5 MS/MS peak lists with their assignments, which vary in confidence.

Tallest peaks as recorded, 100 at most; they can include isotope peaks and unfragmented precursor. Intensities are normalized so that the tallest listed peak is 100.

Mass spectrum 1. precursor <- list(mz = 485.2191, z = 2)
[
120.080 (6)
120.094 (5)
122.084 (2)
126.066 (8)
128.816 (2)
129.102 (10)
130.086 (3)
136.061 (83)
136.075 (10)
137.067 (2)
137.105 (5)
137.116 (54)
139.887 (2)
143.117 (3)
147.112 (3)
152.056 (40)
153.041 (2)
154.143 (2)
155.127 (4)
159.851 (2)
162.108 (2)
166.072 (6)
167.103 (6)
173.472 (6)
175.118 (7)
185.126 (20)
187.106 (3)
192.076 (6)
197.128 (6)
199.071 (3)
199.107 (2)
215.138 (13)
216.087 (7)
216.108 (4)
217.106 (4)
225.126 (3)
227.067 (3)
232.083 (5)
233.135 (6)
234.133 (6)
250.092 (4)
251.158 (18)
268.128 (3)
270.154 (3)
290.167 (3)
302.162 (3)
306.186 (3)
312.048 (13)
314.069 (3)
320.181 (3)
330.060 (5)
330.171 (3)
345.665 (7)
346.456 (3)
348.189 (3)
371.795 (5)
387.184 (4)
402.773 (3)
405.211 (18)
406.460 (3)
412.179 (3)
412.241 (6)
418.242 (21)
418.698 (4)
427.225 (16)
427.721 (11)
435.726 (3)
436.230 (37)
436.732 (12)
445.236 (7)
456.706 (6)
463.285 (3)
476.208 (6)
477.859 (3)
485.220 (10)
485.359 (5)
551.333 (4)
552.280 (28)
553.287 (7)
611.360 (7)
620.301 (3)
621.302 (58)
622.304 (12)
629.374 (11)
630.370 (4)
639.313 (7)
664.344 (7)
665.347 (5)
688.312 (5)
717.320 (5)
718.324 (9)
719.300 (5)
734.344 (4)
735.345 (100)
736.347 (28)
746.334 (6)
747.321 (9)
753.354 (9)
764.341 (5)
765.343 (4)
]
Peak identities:
  185.126 y1
  348.189 y2
  405.211 y3
  552.280 y4
  251.158 b2
  268.128 y4-NH3(2+)
  621.302 y5-H3PO4
  735.345 y6-H3PO4
  234.133 b2-NH3
  320.181 b3-H3PO4
  436.230 p-H3PO4(2+)
  476.208 p-H2O(2+)
  485.220 p(2+)
  120.080 immonium F
  136.075 immonium Y
  436.732 p-H3PO4(2+) M+1
  553.287 y4 M+1
  622.304 y5-H3PO4 M+1
  736.347 y6-H3PO4 M+1
ID: K[Label:13C(6)15N(2)]NS[Phospho]FGYR[Label:13C(6)15N(4)]
P(correct): 99%
Species: Homo sapiens
Order taken from the database: K1-N2

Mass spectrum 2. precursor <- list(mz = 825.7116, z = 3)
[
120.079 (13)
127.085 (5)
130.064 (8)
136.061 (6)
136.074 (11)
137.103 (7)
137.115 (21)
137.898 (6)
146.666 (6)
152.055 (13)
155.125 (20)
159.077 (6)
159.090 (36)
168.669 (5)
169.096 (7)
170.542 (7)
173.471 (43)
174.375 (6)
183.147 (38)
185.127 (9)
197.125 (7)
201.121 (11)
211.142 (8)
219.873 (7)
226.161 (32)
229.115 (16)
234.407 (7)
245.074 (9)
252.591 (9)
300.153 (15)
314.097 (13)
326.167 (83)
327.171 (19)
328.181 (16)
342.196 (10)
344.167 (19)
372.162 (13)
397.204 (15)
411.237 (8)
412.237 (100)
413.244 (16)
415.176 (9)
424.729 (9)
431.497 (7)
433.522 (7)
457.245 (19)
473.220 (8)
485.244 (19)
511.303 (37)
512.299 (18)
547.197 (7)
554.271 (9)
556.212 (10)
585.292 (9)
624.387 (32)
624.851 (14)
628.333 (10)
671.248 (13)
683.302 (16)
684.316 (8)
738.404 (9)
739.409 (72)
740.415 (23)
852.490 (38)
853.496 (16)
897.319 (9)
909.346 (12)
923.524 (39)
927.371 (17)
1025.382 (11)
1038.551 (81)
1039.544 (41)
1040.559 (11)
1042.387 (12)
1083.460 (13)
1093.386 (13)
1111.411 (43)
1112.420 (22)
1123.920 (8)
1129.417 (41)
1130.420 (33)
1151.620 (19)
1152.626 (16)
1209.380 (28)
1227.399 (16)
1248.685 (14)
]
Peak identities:
  155.125 y1
  226.161 y2
  412.237 y3
  511.303 y4
  624.387 y5
  739.409 y6
  852.490 y7
  923.524 y8
  1038.551 y9
  1151.620 y10
  1248.685 y11
  624.851 y11(2+)
  372.162 b4
  485.244 b5
  1227.399 b11
  137.115 y1-H2O
  554.271 b6-H3PO4
  683.302 b7-H3PO4
  927.371 b9-H3PO4
  1042.387 b10-H3PO4
  1129.417 b11-H3PO4
  1209.380 b11-H2O
  344.167 a4
  457.245 a5
  183.147 internal PL-CO
  185.127 internal AL
  201.121 internal LD-CO
  211.142 internal PL
  229.115 internal LD
  245.074 internal ED
  300.153 internal LDA
  326.167 internal PLD
  328.181 internal DLV
  342.196 internal LDL
  397.204 internal PLDA
  415.176 internal DALD
  159.090 immonium W
  327.171 internal PLD M+1
  413.244 y3 M+1
  512.299 y4 M+1
  684.316 b7-H3PO4 M+1
  740.415 y6 M+1
  853.496 y7 M+1
  1039.544 y9 M+1
  1040.559 y9 M+2
  1130.420 b11-H3PO4 M+1
  1152.626 y10 M+1
ID: GAGWLS[Phospho]EDEDSPLDALDLVWAK[Label:13C(6)15N(2)]
P(correct): 90%
Competing matches: GAGWLSEDEDS[Phospho]PLDALDLVWAK[Label:13C(6)15N(2)], probability 10%
These differ only in where the modification sits.
Species: Homo sapiens
Order taken from the database: G1-W4, S6-S11

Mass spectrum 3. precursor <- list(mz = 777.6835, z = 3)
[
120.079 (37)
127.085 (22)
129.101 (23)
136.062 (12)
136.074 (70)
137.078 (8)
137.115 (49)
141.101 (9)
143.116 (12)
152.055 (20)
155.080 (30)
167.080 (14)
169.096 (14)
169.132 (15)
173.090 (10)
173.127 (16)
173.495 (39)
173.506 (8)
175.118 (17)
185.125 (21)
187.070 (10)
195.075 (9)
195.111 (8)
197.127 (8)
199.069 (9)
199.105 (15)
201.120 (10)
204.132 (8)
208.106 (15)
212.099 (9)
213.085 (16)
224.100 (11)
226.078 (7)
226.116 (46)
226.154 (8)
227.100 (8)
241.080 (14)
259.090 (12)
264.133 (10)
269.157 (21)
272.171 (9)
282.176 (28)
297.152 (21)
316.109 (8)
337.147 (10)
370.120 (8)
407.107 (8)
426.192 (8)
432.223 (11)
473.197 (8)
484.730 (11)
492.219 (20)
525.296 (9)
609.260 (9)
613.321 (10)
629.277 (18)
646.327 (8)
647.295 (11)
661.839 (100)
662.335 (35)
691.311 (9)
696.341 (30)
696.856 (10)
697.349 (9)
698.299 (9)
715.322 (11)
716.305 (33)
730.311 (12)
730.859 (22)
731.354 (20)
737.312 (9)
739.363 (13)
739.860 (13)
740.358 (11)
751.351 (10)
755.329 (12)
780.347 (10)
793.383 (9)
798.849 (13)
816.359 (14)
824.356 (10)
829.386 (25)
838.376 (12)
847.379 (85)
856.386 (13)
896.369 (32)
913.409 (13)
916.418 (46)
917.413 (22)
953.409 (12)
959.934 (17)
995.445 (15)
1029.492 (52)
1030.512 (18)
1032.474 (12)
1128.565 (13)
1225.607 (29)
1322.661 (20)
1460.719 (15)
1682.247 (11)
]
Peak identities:
  185.125 y1
  492.219 y3
  629.277 y4
  716.305 y5
  829.386 y6
  916.418 y7
  1029.492 y8
  1128.565 y9
  1225.607 y10
  613.321 y10(2+)
  1322.661 y11
  661.839 y11(2+)
  824.356 y14(2+)
  953.409 y16(2+)
  155.080 b2
  226.116 b3
  297.152 b4
  426.192 b5
  698.299 y5-H2O
  696.341 y12-H3PO4(2+)
  739.860 y13-H3PO4(2+)
  780.347 y13-NH3(2+)
  208.106 b3-H2O
  737.312 b8-H2O
  127.085 a2
  269.157 a4
  120.079 immonium F
  662.335 y11(2+) M+1
  740.358 y13-H3PO4(2+) M+1
  917.413 y7 M+1
  1030.512 y8 M+1
ID: GPAAEEEASS[Phospho]PPVLSLSHFC[Carbamidomethyl]R[Label:13C(6)15N(4)]
P(correct): 95%
Species: Homo sapiens
Order taken from the database: G1-P2, A8-S10, F19-C20

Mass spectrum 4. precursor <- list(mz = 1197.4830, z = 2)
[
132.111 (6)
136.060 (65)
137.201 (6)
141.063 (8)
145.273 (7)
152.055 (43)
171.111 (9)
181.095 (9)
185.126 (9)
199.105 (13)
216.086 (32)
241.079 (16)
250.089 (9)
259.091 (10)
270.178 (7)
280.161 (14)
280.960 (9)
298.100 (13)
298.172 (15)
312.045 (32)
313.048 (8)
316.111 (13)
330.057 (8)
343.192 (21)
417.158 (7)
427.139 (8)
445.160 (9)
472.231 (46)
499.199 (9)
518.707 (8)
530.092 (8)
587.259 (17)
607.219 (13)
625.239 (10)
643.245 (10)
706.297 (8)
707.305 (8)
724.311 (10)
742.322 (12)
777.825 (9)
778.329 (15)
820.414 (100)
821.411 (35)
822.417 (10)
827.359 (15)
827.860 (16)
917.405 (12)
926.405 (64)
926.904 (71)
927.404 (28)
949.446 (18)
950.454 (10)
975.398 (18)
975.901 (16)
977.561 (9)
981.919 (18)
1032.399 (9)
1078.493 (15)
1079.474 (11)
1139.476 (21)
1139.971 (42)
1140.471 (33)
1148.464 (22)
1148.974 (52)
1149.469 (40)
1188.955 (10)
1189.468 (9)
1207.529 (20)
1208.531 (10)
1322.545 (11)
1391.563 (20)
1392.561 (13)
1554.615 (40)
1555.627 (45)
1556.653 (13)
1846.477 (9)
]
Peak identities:
  185.126 y1
  343.192 y3
  472.231 y4
  587.259 y5
  820.414 y7
  949.446 y8
  1078.493 y9
  1207.529 y10
  1322.545 y11
  975.398 y16(2+)
  316.111 b3
  445.160 b4
  643.245 b6
  742.322 b7
  1391.563 y12-H3PO4
  1554.615 y13-H3PO4
  777.825 y13-H3PO4(2+)
  827.359 y14-H3PO4(2+)
  926.405 y16-H3PO4(2+)
  298.100 b3-H2O
  427.139 b4-H2O
  625.239 b6-H2O
  724.311 b7-H2O
  417.158 a4
  1148.464 p-H3PO4(2+)
  1188.955 p-NH3(2+)
  171.111 internal PT-CO
  181.095 internal PT-H2O
  199.105 internal PT
  241.079 internal EE-H2O
  259.091 internal EE
  280.161 internal PTV-H2O
  298.172 internal PTV
  778.329 y13-H3PO4(2+) M+1
  821.411 y7 M+1
  822.417 y7 M+2
  827.860 y14-H3PO4(2+) M+1
  926.904 y16-H3PO4(2+) M+1
  927.404 y16-H3PO4(2+) M+2
  950.454 y8 M+1
  975.901 y16(2+) M+1
  1148.974 p-H3PO4(2+) M+1
  1149.469 p-H3PO4(2+) M+2
  1189.468 p-NH3(2+) M+1
  1208.531 y10 M+1
  1392.561 y12-H3PO4 M+1
  1555.627 y13-H3PO4 M+1
  1556.653 y13-H3PO4 M+2
ID: EGEEPTVYS[Phospho]DEEEPK[Label:13C(6)15N(2)]DESAR[Label:13C(6)15N(4)]
P(correct): 99%
Species: Homo sapiens
Order taken from the database: E1-E3, P5-T6, Y8-S9, P14-K15, S18-A19

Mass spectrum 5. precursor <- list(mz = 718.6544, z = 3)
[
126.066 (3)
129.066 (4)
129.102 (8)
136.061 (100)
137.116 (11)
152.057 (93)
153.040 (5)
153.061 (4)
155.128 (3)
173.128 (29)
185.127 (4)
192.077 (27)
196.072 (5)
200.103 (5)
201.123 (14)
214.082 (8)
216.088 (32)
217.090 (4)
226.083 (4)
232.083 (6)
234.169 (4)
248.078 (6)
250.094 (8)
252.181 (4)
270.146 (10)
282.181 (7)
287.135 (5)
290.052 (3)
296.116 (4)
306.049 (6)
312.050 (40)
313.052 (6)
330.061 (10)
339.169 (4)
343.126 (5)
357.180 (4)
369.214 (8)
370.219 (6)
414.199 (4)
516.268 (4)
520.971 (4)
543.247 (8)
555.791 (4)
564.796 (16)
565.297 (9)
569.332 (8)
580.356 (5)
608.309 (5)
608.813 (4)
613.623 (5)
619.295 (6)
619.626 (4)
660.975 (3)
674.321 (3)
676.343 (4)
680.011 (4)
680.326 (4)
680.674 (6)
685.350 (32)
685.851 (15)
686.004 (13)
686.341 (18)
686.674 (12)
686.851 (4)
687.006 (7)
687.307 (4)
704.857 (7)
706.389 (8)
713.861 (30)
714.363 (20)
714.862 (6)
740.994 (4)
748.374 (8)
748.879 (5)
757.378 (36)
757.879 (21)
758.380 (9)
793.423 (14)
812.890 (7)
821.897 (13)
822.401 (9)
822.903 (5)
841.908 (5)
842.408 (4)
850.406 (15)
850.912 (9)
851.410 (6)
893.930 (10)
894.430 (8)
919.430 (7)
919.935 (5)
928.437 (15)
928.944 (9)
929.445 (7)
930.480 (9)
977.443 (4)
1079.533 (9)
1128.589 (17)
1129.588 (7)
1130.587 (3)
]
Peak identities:
  185.127 y1
  282.181 y2
  369.214 y3
  569.332 y5
  706.389 y6
  793.423 y7
  930.480 y8
  516.268 y9(2+)
  1128.589 y10
  564.796 y10(2+)
  608.309 y11(2+)
  685.350 y13(2+)
  713.861 y14(2+)
  757.378 y15(2+)
  821.897 y16(2+)
  850.406 y17(2+)
  893.930 y18(2+)
  201.123 b2
  555.791 y10-H2O(2+)
  676.343 y13-H2O(2+)
  704.857 y14-H2O(2+)
  748.374 y15-H2O(2+)
  812.890 y16-H2O(2+)
  270.146 b3-H3PO4
  357.180 b4-H3PO4
  414.199 b5-H3PO4
  543.247 b6-H3PO4
  687.307 b8-H3PO4
  173.128 a2
  686.004 p-H3PO4(3+)
  339.169 internal PGSP
  565.297 y10(2+) M+1
  608.813 y11(2+) M+1
  685.851 y13(2+) M+1
  686.341 p-H3PO4(3+) M+1
  686.674 p-H3PO4(3+) M+2
  687.006 p-H3PO4(3+) M+3
  714.363 y14(2+) M+1
  714.862 y14(2+) M+2
  748.879 y15-H2O(2+) M+1
  757.879 y15(2+) M+1
  758.380 y15(2+) M+2
  822.401 y16(2+) M+1
  822.903 y16(2+) M+2
  850.912 y17(2+) M+1
  851.410 y17(2+) M+2
  894.430 y18(2+) M+1
  1129.588 y10 M+1
  1130.587 y10 M+2
ID: SLS[Phospho]SGESGPGSPTHSHSLSPR[Label:13C(6)15N(4)]
P(correct): 65%
Competing matches: SLSS[Phospho]GESGPGSPTHSHSLSPR[Label:13C(6)15N(4)], probability 30%
These differ only in where the modification sits.
Species: Homo sapiens

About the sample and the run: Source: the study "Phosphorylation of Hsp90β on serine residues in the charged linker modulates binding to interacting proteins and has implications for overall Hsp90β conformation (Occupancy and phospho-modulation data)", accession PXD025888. Sample from Homo sapiens. Instrument for these spectra: Orbitrap Fusion.